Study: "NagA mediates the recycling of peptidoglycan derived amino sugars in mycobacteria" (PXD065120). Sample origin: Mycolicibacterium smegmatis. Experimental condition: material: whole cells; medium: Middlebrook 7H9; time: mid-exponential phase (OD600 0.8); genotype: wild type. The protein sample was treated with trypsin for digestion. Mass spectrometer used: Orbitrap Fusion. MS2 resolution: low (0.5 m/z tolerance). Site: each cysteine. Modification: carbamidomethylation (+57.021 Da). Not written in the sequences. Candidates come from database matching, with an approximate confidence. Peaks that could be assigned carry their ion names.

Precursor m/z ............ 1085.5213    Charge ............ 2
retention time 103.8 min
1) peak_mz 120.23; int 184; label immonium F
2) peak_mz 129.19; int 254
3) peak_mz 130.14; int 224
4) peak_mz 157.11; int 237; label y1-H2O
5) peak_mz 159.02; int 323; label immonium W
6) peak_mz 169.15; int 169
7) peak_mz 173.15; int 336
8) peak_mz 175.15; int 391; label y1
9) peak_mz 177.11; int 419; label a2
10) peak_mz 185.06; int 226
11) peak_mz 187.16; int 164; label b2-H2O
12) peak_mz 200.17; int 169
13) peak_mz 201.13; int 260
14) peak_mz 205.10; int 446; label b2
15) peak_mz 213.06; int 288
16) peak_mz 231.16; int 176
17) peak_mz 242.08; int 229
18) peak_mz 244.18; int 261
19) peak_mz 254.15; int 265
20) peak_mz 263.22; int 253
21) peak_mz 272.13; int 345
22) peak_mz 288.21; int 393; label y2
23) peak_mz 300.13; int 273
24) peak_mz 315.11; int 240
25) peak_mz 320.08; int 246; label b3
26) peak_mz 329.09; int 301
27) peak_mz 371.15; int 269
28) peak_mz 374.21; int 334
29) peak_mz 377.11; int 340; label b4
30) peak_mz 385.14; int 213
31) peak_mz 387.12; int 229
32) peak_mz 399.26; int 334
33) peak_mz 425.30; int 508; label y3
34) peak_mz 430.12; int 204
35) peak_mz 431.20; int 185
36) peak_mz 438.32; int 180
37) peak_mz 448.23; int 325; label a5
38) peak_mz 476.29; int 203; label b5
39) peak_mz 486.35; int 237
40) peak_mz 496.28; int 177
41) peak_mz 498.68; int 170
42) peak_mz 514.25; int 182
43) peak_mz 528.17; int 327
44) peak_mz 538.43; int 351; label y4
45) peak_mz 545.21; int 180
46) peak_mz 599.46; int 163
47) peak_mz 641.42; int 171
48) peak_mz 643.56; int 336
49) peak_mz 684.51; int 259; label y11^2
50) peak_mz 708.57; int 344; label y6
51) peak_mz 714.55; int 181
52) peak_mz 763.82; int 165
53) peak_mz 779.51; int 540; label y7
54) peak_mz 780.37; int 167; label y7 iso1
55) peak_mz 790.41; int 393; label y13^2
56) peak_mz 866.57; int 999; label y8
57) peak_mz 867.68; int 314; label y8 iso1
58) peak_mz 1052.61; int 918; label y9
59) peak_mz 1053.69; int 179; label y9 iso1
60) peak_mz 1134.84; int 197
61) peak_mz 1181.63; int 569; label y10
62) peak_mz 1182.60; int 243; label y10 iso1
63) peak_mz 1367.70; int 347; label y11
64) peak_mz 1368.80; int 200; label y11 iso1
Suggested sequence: GFDGVDPDWEWSAGLLHLR - high, 99%
Mods: none | Elemental formula: C100H140N26O29 | Theoretical neutral mass: 2169.0280 Da | Mass error: +0.0 ppm | Cleavages seen: 15 of 18 | Neutral mass: 2169.028 Da | Order not shown by the fragments: G1-F2, P7-D8, G14-L15